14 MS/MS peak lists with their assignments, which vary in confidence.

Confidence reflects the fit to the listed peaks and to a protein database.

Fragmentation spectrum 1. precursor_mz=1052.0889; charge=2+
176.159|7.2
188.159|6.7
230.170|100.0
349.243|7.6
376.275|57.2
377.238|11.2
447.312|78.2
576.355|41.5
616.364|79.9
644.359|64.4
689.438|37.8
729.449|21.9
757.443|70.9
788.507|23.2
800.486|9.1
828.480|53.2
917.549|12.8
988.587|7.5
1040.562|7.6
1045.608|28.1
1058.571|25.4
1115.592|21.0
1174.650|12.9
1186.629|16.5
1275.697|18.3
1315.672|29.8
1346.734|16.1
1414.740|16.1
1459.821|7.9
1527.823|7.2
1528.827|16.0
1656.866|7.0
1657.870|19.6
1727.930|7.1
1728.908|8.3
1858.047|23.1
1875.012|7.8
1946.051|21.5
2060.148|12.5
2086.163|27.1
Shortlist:
1. (+229.16)-FN(-17.03)GILATEGAEVLEAK(+229.16) (moderate, 70%)
Fragment annotation:
176.159|7.2 [?]
188.159|6.7 [?]
230.170|100.0 [tag ion]
349.243|7.6 [a1]
376.275|57.2 [y1]
377.238|11.2 [b1]
447.312|78.2 [y2]
576.355|41.5 [y3]
616.364|79.9 [a4]
644.359|64.4 [b4]
689.438|37.8 [y4]
729.449|21.9 [a5]
757.443|70.9 [b5]
788.507|23.2 [y5]
800.486|9.1 [a6]
828.480|53.2 [b6]
917.549|12.8 [y6]
988.587|7.5 [y7]
1040.562|7.6 [b8-H2O]
1045.608|28.1 [y8]
1058.571|25.4 [b8]
1115.592|21.0 [b9]
1174.650|12.9 [y9]
1186.629|16.5 [b10]
1275.697|18.3 [y10]
1315.672|29.8 [b11]
1346.734|16.1 [y11]
1414.740|16.1 [b12]
1459.821|7.9 [y12]
1527.823|7.2 [b13]
1528.827|16.0 [?]
1656.866|7.0 [b14]
1657.870|19.6 [?]
1727.930|7.1 [?]
1728.908|8.3 [?]
1858.047|23.1 [?]
1875.012|7.8 [?]
1946.051|21.5 [?]
2060.148|12.5 [?]
2086.163|27.1 [?]

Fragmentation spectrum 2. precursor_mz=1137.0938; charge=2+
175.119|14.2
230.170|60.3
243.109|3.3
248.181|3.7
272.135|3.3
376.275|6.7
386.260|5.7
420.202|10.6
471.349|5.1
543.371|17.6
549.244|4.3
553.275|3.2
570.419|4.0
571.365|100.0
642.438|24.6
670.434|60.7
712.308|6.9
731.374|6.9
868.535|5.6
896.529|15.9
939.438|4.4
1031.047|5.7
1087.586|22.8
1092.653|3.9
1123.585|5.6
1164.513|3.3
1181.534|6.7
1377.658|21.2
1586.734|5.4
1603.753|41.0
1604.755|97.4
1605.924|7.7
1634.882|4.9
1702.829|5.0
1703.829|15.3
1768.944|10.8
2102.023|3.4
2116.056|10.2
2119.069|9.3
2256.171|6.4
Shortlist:
1. (+229.16)-LK(+100.02)VPEPVNQNIYEMNR (high, 90%)
Mods: a TMT 6/10/11-plex tag on the N-terminus and succinylation on K2
Chemical formula: C97[13C]4H162N25[15N]O31S
Fragment annotation:
175.119|14.2 [y1]
230.170|60.3 [tag ion]
243.109|3.3 [internal NQ]
248.181|3.7 [?]
272.135|3.3 [y2-NH3]
376.275|6.7 [?]
386.260|5.7 [?]
420.202|10.6 [y3]
471.349|5.1 [?]
543.371|17.6 [a2]
549.244|4.3 [y4]
553.275|3.2 [internal PVNQN]
570.419|4.0 [?]
571.365|100.0 [b2]
642.438|24.6 [a3]
670.434|60.7 [b3]
712.308|6.9 [y5]
731.374|6.9 [?]
868.535|5.6 [a5]
896.529|15.9 [b5]
939.438|4.4 [y7]
1031.047|5.7 [?]
1087.586|22.8 [?]
1092.653|3.9 [b7]
1123.585|5.6 [?]
1164.513|3.3 [y9-NH3]
1181.534|6.7 [y9]
1377.658|21.2 [y11]
1586.734|5.4 [y13-NH3]
1603.753|41.0 [y13]
1604.755|97.4 [?]
1605.924|7.7 [?]
1634.882|4.9 [?]
1702.829|5.0 [y14]
1703.829|15.3 [?]
1768.944|10.8 [?]
2102.023|3.4 [?]
2116.056|10.2 [?]
2119.069|9.3 [?]
2256.171|6.4 [?]

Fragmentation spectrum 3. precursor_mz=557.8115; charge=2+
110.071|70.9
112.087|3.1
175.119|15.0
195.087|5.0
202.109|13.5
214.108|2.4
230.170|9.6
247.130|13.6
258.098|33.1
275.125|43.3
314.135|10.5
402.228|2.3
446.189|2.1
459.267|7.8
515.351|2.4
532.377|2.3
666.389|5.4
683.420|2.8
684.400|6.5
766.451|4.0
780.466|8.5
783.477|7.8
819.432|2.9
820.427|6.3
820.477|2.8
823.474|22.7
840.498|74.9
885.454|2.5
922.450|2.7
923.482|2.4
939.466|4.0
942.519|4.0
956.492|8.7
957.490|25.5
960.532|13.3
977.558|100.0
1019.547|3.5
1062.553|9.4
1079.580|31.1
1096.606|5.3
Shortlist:
1. HHGGGHK(+229.16)R (very high, 99%)
Mods: a TMT 6/10/11-plex tag on K7
Chemical formula: C44[13C]4H76N19[15N]O11
From protein: Large ribosomal subunit protein uL2 (rplB, P60431)
Protein positions: 53-60
Taxon: Staphylococcus aureus
Fragment annotation:
110.071|70.9 [Imm-H]
112.087|3.1 [Imm-R-NH3]
175.119|15.0 [y1]
195.087|5.0 [b4^2+]
202.109|13.5 [?]
214.108|2.4 [?]
230.170|9.6 [tag ion]
247.130|13.6 [a2]
258.098|33.1 [?]
275.125|43.3 [b2]
314.135|10.5 [b3-H2O]
402.228|2.3 [?]
446.189|2.1 [b5]
459.267|7.8 [?]
515.351|2.4 [y2-NH3]
532.377|2.3 [y2]
666.389|5.4 [?]
683.420|2.8 [?]
684.400|6.5 [?]
766.451|4.0 [y5-NH3]
780.466|8.5 [?]
783.477|7.8 [y5]
819.432|2.9 [?]
820.427|6.3 [?]
820.477|2.8 [?]
823.474|22.7 [y6-NH3]
840.498|74.9 [y6]
885.454|2.5 [?]
922.450|2.7 [?]
923.482|2.4 [b7-NH3]
939.466|4.0 [?]
942.519|4.0 [?]
956.492|8.7 [?]
957.490|25.5 [?]
960.532|13.3 [y7-NH3]
977.558|100.0 [y7]
1019.547|3.5 [?]
1062.553|9.4 [?]
1079.580|31.1 [?]
1096.606|5.3 [?]

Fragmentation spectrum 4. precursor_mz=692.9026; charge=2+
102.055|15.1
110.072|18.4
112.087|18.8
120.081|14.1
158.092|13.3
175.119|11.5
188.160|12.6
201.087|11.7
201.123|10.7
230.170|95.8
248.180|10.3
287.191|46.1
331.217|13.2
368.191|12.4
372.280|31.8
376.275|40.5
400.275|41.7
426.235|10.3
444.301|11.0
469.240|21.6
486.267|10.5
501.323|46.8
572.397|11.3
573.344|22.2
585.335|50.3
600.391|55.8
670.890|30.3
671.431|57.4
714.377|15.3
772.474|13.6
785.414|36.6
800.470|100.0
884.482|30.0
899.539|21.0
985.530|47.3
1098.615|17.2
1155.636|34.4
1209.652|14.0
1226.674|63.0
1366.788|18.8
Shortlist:
1. (+229.16)-GLTVAEVTD(-18.01)LR (high, 85%)
Mods: a TMT 6/10/11-plex tag on the N-terminus and dehydration on D9
Chemical formula: C58[13C]4H106N15[15N]O19
From protein: Large ribosomal subunit protein uL10 (rplJ, P66048)
Protein positions: 32-42
Taxon: Staphylococcus aureus
Fragment annotation:
102.055|15.1 [Imm-E]
110.072|18.4 [?]
112.087|18.8 [Imm-R-NH3]
120.081|14.1 [?]
158.092|13.3 [y1-NH3]
175.119|11.5 [y1]
188.160|12.6 [?]
201.087|11.7 [internal AE]
201.123|10.7 [internal TV]
230.170|95.8 [tag ion]
248.180|10.3 [?]
287.191|46.1 [b1]
331.217|13.2 [?]
368.191|12.4 [y3-NH3]
372.280|31.8 [a2]
376.275|40.5 [?]
400.275|41.7 [b2]
426.235|10.3 [?]
444.301|11.0 [?]
469.240|21.6 [y4-NH3]
486.267|10.5 [y4]
501.323|46.8 [b3]
572.397|11.3 [a4]
573.344|22.2 [?]
585.335|50.3 [y5]
600.391|55.8 [b4]
670.890|30.3 [?]
671.431|57.4 [b5]
714.377|15.3 [y6]
772.474|13.6 [a6]
785.414|36.6 [y7]
800.470|100.0 [b6]
884.482|30.0 [y8]
899.539|21.0 [b7]
985.530|47.3 [y9]
1098.615|17.2 [y10]
1155.636|34.4 [?]
1209.652|14.0 [?]
1226.674|63.0 [?]
1366.788|18.8 [?]

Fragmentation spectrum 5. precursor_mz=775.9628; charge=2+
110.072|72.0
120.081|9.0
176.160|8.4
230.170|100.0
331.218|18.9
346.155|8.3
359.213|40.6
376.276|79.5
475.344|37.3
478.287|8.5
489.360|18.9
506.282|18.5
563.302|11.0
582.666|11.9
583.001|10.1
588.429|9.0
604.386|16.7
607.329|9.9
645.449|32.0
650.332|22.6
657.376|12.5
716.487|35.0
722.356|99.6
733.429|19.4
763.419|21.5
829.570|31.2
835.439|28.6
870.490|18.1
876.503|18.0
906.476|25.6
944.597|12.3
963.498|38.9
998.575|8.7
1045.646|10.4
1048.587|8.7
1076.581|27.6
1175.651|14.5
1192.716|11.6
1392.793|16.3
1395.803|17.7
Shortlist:
1. (+229.16)-EFTDIAGIVK(+229.16) (very high, 99%)
Mods: a TMT 6/10/11-plex tag on the N-terminus and a TMT 6/10/11-plex tag on K10
Chemical formula: C66[13C]8H121N13[15N]2O20
Fragment annotation:
110.072|72.0 [?]
120.081|9.0 [Imm-F]
176.160|8.4 [?]
230.170|100.0 [tag ion]
331.218|18.9 [a1]
346.155|8.3 [?]
359.213|40.6 [b1]
376.276|79.5 [y1]
475.344|37.3 [y2]
478.287|8.5 [a2]
489.360|18.9 [?]
506.282|18.5 [b2]
563.302|11.0 [?]
582.666|11.9 [?]
583.001|10.1 [?]
588.429|9.0 [y3]
604.386|16.7 [?]
607.329|9.9 [b3]
645.449|32.0 [y4]
650.332|22.6 [?]
657.376|12.5 [?]
716.487|35.0 [y5]
722.356|99.6 [b4]
733.429|19.4 [?]
763.419|21.5 [?]
829.570|31.2 [y6]
835.439|28.6 [b5]
870.490|18.1 [?]
876.503|18.0 [?]
906.476|25.6 [b6]
944.597|12.3 [y7]
963.498|38.9 [b7]
998.575|8.7 [?]
1045.646|10.4 [y8]
1048.587|8.7 [a8]
1076.581|27.6 [b8]
1175.651|14.5 [b9]
1192.716|11.6 [y9]
1392.793|16.3 [?]
1395.803|17.7 [?]

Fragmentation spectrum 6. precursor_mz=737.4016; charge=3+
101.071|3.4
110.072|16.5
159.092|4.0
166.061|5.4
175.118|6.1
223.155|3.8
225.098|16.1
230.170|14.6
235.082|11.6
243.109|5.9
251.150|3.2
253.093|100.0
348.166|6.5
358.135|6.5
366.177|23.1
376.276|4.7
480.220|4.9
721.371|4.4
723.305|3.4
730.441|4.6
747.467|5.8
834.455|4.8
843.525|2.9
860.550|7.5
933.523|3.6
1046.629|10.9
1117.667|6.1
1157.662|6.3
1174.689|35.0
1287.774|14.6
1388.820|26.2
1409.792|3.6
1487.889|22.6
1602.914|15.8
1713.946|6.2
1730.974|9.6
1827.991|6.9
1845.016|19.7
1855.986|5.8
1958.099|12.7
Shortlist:
1. DHLNQDVTIGAWLTNK(+229.16)R (very high, 99%)
Mods: a TMT 6/10/11-plex tag on K16
Chemical formula: C94[13C]4H157N28[15N]O29
From protein: Asparagine--tRNA ligase (asnS, P67571)
Protein positions: 10-26
Taxon: Staphylococcus aureus
Fragment annotation:
101.071|3.4 [Imm-Q]
110.072|16.5 [Imm-H]
159.092|4.0 [Imm-W]
166.061|5.4 [?]
175.118|6.1 [y1]
223.155|3.8 [internal HL-CO]
225.098|16.1 [a2]
230.170|14.6 [tag ion]
235.082|11.6 [b2-H2O]
243.109|5.9 [internal NQ]
251.150|3.2 [internal HL]
253.093|100.0 [b2]
348.166|6.5 [b3-H2O]
358.135|6.5 [internal NQD]
366.177|23.1 [b3]
376.276|4.7 [?]
480.220|4.9 [b4]
721.371|4.4 [?]
723.305|3.4 [b6]
730.441|4.6 [y4-NH3]
747.467|5.8 [y4]
834.455|4.8 [?]
843.525|2.9 [y5-NH3]
860.550|7.5 [y5]
933.523|3.6 [?]
1046.629|10.9 [y6]
1117.667|6.1 [y7]
1157.662|6.3 [y8-NH3]
1174.689|35.0 [y8]
1287.774|14.6 [y9]
1388.820|26.2 [y10]
1409.792|3.6 [?]
1487.889|22.6 [y11]
1602.914|15.8 [y12]
1713.946|6.2 [y13-NH3]
1730.974|9.6 [y13]
1827.991|6.9 [y14-NH3]
1845.016|19.7 [y14]
1855.986|5.8 [?]
1958.099|12.7 [y15]

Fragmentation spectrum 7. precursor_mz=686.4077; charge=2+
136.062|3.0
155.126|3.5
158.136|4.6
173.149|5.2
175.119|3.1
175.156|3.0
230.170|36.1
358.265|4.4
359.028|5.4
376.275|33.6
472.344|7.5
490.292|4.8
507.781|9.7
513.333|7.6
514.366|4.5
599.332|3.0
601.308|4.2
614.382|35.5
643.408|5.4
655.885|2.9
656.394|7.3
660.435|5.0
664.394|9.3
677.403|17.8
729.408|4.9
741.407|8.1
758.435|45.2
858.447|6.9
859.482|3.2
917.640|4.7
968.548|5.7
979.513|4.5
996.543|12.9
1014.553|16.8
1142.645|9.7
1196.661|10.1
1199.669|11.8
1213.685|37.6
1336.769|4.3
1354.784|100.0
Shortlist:
1. (+229.16)-KREDTHK(+229.16) (high, 95%)
Mods: a TMT 6/10/11-plex tag on the N-terminus and a TMT 6/10/11-plex tag on K7
Chemical formula: C53[13C]8H104N16[15N]2O17
From protein: Small ribosomal subunit protein uS7 (rpsG, P66615)
Protein positions: 137-143
Taxon: Staphylococcus aureus
Fragment annotation:
136.062|3.0 [?]
155.126|3.5 [?]
158.136|4.6 [?]
173.149|5.2 [?]
175.119|3.1 [?]
175.156|3.0 [?]
230.170|36.1 [tag ion]
358.265|4.4 [b1]
359.028|5.4 [?]
376.275|33.6 [y1]
472.344|7.5 [?]
490.292|4.8 [?]
507.781|9.7 [y6^2+]
513.333|7.6 [y2]
514.366|4.5 [b2]
599.332|3.0 [?]
601.308|4.2 [?]
614.382|35.5 [y3]
643.408|5.4 [b3]
655.885|2.9 [?]
656.394|7.3 [?]
660.435|5.0 [?]
664.394|9.3 [?]
677.403|17.8 [precursor-H2O^2+]
729.408|4.9 [y4]
741.407|8.1 [b4-NH3]
758.435|45.2 [b4]
858.447|6.9 [y5]
859.482|3.2 [b5]
917.640|4.7 [?]
968.548|5.7 [a6]
979.513|4.5 [b6-NH3]
996.543|12.9 [b6]
1014.553|16.8 [y6]
1142.645|9.7 [?]
1196.661|10.1 [?]
1199.669|11.8 [?]
1213.685|37.6 [?]
1336.769|4.3 [?]
1354.784|100.0 [?]

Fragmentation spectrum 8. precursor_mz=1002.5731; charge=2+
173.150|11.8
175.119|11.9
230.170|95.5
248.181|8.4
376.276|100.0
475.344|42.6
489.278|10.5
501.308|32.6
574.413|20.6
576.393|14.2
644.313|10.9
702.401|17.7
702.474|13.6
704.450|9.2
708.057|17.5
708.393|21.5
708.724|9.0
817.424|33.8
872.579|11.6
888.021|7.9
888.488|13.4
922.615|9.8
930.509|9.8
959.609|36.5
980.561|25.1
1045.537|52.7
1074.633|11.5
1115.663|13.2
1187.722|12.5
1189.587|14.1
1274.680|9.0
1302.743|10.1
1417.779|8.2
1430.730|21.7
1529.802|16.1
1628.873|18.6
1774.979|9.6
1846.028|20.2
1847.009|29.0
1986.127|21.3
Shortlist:
1. TQK(+229.16)DDLDSGIQVVK(+229.16) (very high, 99%)
Mods: a TMT 6/10/11-plex tag on K3 and a TMT 6/10/11-plex tag on K14
Chemical formula: C81[13C]8H152N20[15N]2O29
From protein: Molybdopterin molybdenumtransferase (moeA, P65407)
Protein positions: 230-243
Taxon: Staphylococcus aureus
Fragment annotation:
173.150|11.8 [?]
175.119|11.9 [?]
230.170|95.5 [tag ion]
248.181|8.4 [?]
376.276|100.0 [y1]
475.344|42.6 [y2]
489.278|10.5 [?]
501.308|32.6 [?]
574.413|20.6 [y3]
576.393|14.2 [?]
644.313|10.9 [?]
702.401|17.7 [b4]
702.474|13.6 [y4]
704.450|9.2 [?]
708.057|17.5 [?]
708.393|21.5 [?]
708.724|9.0 [?]
817.424|33.8 [b5]
872.579|11.6 [y6]
888.021|7.9 [y12^2+]
888.488|13.4 [?]
922.615|9.8 [?]
930.509|9.8 [b6]
959.609|36.5 [y7]
980.561|25.1 [?]
1045.537|52.7 [b7]
1074.633|11.5 [y8]
1115.663|13.2 [?]
1187.722|12.5 [y9]
1189.587|14.1 [b9]
1274.680|9.0 [?]
1302.743|10.1 [y10]
1417.779|8.2 [y11]
1430.730|21.7 [b11]
1529.802|16.1 [b12]
1628.873|18.6 [b13]
1774.979|9.6 [?]
1846.028|20.2 [?]
1847.009|29.0 [?]
1986.127|21.3 [?]

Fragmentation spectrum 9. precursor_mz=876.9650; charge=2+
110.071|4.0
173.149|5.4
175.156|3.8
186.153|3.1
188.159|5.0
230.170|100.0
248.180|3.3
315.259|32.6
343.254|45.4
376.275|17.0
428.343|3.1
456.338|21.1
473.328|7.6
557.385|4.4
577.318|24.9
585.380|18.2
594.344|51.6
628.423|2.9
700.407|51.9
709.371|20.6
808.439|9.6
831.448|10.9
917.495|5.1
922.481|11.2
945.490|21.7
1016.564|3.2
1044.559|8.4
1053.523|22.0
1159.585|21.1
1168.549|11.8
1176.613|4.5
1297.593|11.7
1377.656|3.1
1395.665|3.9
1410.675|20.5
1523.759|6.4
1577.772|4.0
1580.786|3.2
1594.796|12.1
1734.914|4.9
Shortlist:
1. (+229.16)-ILEDMNVDW(+31.99)K(+229.16) (high, 90%)
Mods: a TMT 6/10/11-plex tag on the N-terminus, dioxidation on W9 and a TMT 6/10/11-plex tag on K10
Chemical formula: C72[13C]8H127N15[15N]2O24S
From protein: Putative dipeptidase SAV1751 (SAV1751, Q7A2R1)
Protein positions: 129-138
Taxon: Staphylococcus aureus
Fragment annotation:
110.071|4.0 [?]
173.149|5.4 [?]
175.156|3.8 [?]
186.153|3.1 [?]
188.159|5.0 [?]
230.170|100.0 [tag ion]
248.180|3.3 [?]
315.259|32.6 [a1]
343.254|45.4 [b1]
376.275|17.0 [y1]
428.343|3.1 [a2]
456.338|21.1 [b2]
473.328|7.6 [?]
557.385|4.4 [a3]
577.318|24.9 [y2-NH3]
585.380|18.2 [b3]
594.344|51.6 [y2]
628.423|2.9 [?]
700.407|51.9 [b4]
709.371|20.6 [y3]
808.439|9.6 [y4]
831.448|10.9 [b5]
917.495|5.1 [a6]
922.481|11.2 [y5]
945.490|21.7 [b6]
1016.564|3.2 [a7]
1044.559|8.4 [b7]
1053.523|22.0 [y6]
1159.585|21.1 [b8]
1168.549|11.8 [y7]
1176.613|4.5 [?]
1297.593|11.7 [y8]
1377.656|3.1 [b9]
1395.665|3.9 [?]
1410.675|20.5 [y9]
1523.759|6.4 [?]
1577.772|4.0 [?]
1580.786|3.2 [?]
1594.796|12.1 [?]
1734.914|4.9 [?]

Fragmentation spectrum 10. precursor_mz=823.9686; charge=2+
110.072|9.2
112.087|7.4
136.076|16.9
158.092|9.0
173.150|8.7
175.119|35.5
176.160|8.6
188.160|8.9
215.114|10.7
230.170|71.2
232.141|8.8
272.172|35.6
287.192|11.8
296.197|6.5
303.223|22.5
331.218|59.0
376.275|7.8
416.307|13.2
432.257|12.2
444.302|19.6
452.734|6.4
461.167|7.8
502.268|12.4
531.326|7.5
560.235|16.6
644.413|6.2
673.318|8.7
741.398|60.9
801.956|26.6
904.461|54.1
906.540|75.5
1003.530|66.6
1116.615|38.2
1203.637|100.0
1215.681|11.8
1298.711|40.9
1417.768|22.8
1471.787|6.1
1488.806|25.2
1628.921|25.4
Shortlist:
1. (+229.16)-TIEAD(-18.01)YVLVTVGR (moderate, 65%)
2. (+229.16)-TIE(-18.01)ADYVLVTVGR (very low, 25%)
Localization is not certain.
Fragment annotation (first sequence):
110.072|9.2 [?]
112.087|7.4 [Imm-R-NH3]
136.076|16.9 [Imm-Y]
158.092|9.0 [y1-NH3]
173.150|8.7 [?]
175.119|35.5 [y1]
176.160|8.6 [?]
188.160|8.9 [?]
215.114|10.7 [y2-NH3]
230.170|71.2 [tag ion]
232.141|8.8 [y2]
272.172|35.6 [?]
287.192|11.8 [?]
296.197|6.5 [?]
303.223|22.5 [a1]
331.218|59.0 [b1]
376.275|7.8 [?]
416.307|13.2 [a2]
432.257|12.2 [y4]
444.302|19.6 [b2]
452.734|6.4 [?]
461.167|7.8 [internal EAD(-18.01)Y]
502.268|12.4 [?]
531.326|7.5 [y5]
560.235|16.6 [?]
644.413|6.2 [y6]
673.318|8.7 [?]
741.398|60.9 [b5]
801.956|26.6 [?]
904.461|54.1 [b6]
906.540|75.5 [y8]
1003.530|66.6 [b7]
1116.615|38.2 [b8]
1203.637|100.0 [y11]
1215.681|11.8 [b9]
1298.711|40.9 [b10-H2O]
1417.768|22.8 [?]
1471.787|6.1 [?]
1488.806|25.2 [?]
1628.921|25.4 [?]

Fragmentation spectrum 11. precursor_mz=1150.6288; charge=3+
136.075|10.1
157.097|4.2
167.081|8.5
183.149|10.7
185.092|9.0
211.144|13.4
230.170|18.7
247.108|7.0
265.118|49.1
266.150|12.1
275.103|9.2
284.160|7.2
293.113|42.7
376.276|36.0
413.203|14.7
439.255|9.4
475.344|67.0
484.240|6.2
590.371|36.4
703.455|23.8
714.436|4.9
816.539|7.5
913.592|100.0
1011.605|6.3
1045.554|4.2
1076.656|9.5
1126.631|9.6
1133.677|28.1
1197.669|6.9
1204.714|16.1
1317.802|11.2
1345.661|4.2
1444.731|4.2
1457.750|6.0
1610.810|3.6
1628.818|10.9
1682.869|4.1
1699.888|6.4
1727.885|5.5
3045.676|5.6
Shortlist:
1. EYIPSVEAGLK(+229.16)DAMENGVLAGYPLIDVK(+229.16) (high, 90%)
Mods: a TMT 6/10/11-plex tag on K11 and a TMT 6/10/11-plex tag on K28
Chemical formula: C151[13C]8H255N33[15N]2O47S
From protein: Elongation factor G (fusA, P68790)
Protein positions: 536-563
Taxon: Staphylococcus aureus
Fragment annotation:
136.075|10.1 [Imm-Y]
157.097|4.2 [internal GV]
167.081|8.5 [internal PS-H2O]
183.149|10.7 [internal IP-CO]
185.092|9.0 [internal PS]
211.144|13.4 [internal IP]
230.170|18.7 [tag ion]
247.108|7.0 [?]
265.118|49.1 [a2]
266.150|12.1 [internal PSV-H2O]
275.103|9.2 [b2-H2O]
284.160|7.2 [internal PSV]
293.113|42.7 [b2]
376.276|36.0 [y1]
413.203|14.7 [internal PSVE]
439.255|9.4 [internal PLID]
475.344|67.0 [y2]
484.240|6.2 [internal PSVEA]
590.371|36.4 [y3]
703.455|23.8 [y4]
714.436|4.9 [?]
816.539|7.5 [y5]
913.592|100.0 [y6]
1011.605|6.3 [?]
1045.554|4.2 [?]
1076.656|9.5 [y7]
1126.631|9.6 [?]
1133.677|28.1 [y8]
1197.669|6.9 [?]
1204.714|16.1 [y9]
1317.802|11.2 [y10]
1345.661|4.2 [?]
1444.731|4.2 [?]
1457.750|6.0 [?]
1610.810|3.6 [?]
1628.818|10.9 [?]
1682.869|4.1 [?]
1699.888|6.4 [?]
1727.885|5.5 [?]
3045.676|5.6 [?]

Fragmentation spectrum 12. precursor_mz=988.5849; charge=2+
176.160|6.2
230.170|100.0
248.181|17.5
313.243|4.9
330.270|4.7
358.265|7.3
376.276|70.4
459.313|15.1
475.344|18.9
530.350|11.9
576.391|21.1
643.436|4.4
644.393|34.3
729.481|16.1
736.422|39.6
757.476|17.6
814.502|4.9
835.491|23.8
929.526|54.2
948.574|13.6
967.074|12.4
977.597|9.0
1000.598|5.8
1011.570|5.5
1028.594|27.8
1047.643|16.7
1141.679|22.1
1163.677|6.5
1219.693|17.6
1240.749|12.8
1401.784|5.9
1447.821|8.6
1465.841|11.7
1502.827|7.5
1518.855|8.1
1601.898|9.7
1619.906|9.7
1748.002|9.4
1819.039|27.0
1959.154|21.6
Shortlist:
1. K(+229.16)TANIGDVIVC(+57.02)TVK(+229.16) (high, 95%)
Mods: a TMT 6/10/11-plex tag on K1, carbamidomethylation on C11 and a TMT 6/10/11-plex tag on K14
Chemical formula: C81[13C]8H156N20[15N]2O25S
From protein: Large ribosomal subunit protein uL14 (rplN, Q99S31)
Protein positions: 31-44
Taxon: Staphylococcus aureus
Fragment annotation:
176.160|6.2 [?]
230.170|100.0 [tag ion]
248.181|17.5 [?]
313.243|4.9 [?]
330.270|4.7 [a1]
358.265|7.3 [y1-H2O]
376.276|70.4 [y1]
459.313|15.1 [b2]
475.344|18.9 [y2]
530.350|11.9 [b3]
576.391|21.1 [y3]
643.436|4.4 [?]
644.393|34.3 [b4]
729.481|16.1 [a5]
736.422|39.6 [y4]
757.476|17.6 [b5]
814.502|4.9 [b6]
835.491|23.8 [y5]
929.526|54.2 [b7]
948.574|13.6 [y6]
967.074|12.4 [?]
977.597|9.0 [?]
1000.598|5.8 [a8]
1011.570|5.5 [b8-NH3]
1028.594|27.8 [b8]
1047.643|16.7 [y7]
1141.679|22.1 [b9]
1163.677|6.5 [?]
1219.693|17.6 [y9]
1240.749|12.8 [b10]
1401.784|5.9 [?]
1447.821|8.6 [?]
1465.841|11.7 [?]
1502.827|7.5 [?]
1518.855|8.1 [?]
1601.898|9.7 [?]
1619.906|9.7 [?]
1748.002|9.4 [?]
1819.039|27.0 [?]
1959.154|21.6 [?]

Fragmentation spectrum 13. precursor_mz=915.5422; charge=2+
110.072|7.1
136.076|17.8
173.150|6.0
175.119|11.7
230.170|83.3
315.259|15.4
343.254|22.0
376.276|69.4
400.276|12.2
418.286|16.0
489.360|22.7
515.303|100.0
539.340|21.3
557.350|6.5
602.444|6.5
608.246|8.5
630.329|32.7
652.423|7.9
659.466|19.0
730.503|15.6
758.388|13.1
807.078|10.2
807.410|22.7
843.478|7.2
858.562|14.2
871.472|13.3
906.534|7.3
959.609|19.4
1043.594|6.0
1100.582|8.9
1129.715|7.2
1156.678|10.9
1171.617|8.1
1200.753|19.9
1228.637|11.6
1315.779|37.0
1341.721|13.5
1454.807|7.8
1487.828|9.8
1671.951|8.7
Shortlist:
1. (+229.16)-LGN(+0.98)DAGITGAAGLIK(+229.16) (very high, 99%)
Mods: a TMT 6/10/11-plex tag on the N-terminus, deamidation on N3 and a TMT 6/10/11-plex tag on K15
Chemical formula: C75[13C]8H142N18[15N]2O25
Fragment annotation:
110.072|7.1 [?]
136.076|17.8 [?]
173.150|6.0 [?]
175.119|11.7 [?]
230.170|83.3 [tag ion]
315.259|15.4 [a1]
343.254|22.0 [b1]
376.276|69.4 [y1]
400.276|12.2 [b2]
418.286|16.0 [?]
489.360|22.7 [y2]
515.303|100.0 [b3]
539.340|21.3 [?]
557.350|6.5 [?]
602.444|6.5 [y3]
608.246|8.5 [?]
630.329|32.7 [b4]
652.423|7.9 [?]
659.466|19.0 [y4]
730.503|15.6 [y5]
758.388|13.1 [b6]
807.078|10.2 [?]
807.410|22.7 [?]
843.478|7.2 [a7]
858.562|14.2 [y7]
871.472|13.3 [b7]
906.534|7.3 [precursor-H2O^2+]
959.609|19.4 [y8]
1043.594|6.0 [?]
1100.582|8.9 [b10]
1129.715|7.2 [y10]
1156.678|10.9 [?]
1171.617|8.1 [b11]
1200.753|19.9 [y11]
1228.637|11.6 [b12]
1315.779|37.0 [y12]
1341.721|13.5 [b13]
1454.807|7.8 [b14]
1487.828|9.8 [y14]
1671.951|8.7 [?]

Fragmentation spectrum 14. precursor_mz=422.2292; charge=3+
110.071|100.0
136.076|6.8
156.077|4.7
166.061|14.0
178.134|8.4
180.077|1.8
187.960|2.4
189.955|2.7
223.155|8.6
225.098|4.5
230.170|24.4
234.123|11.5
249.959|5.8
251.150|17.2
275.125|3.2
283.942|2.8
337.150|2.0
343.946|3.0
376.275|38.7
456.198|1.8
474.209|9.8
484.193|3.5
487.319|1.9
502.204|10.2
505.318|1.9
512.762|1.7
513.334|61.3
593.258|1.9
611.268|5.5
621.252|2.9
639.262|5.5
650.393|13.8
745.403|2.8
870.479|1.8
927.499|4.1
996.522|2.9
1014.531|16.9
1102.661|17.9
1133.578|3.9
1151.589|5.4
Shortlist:
1. LHSGGYHHK(+229.16) (very high, 99%)
Mods: a TMT 6/10/11-plex tag on K9
Chemical formula: C54[13C]4H86N17[15N]O14
Fragment annotation:
110.071|100.0 [Imm-H]
136.076|6.8 [Imm-Y]
156.077|4.7 [?]
166.061|14.0 [?]
178.134|8.4 [?]
180.077|1.8 [?]
187.960|2.4 [?]
189.955|2.7 [?]
223.155|8.6 [a2]
225.098|4.5 [internal HS]
230.170|24.4 [tag ion]
234.123|11.5 [?]
249.959|5.8 [?]
251.150|17.2 [b2]
275.125|3.2 [internal HH]
283.942|2.8 [?]
337.150|2.0 [?]
343.946|3.0 [?]
376.275|38.7 [y1]
456.198|1.8 [?]
474.209|9.8 [?]
484.193|3.5 [?]
487.319|1.9 [?]
502.204|10.2 [?]
505.318|1.9 [?]
512.762|1.7 [?]
513.334|61.3 [y2]
593.258|1.9 [?]
611.268|5.5 [?]
621.252|2.9 [?]
639.262|5.5 [?]
650.393|13.8 [y3]
745.403|2.8 [?]
870.479|1.8 [y5]
927.499|4.1 [y6]
996.522|2.9 [y7-H2O]
1014.531|16.9 [y7]
1102.661|17.9 [?]
1133.578|3.9 [y8-H2O]
1151.589|5.4 [y8]

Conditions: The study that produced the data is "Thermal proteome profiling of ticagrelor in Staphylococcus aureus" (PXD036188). Organism: Staphylococcus aureus. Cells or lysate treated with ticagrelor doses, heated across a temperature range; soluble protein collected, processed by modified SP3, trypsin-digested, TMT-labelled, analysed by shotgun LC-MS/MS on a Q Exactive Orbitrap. Proteolysis: trypsin. Spectra from Q Exactive.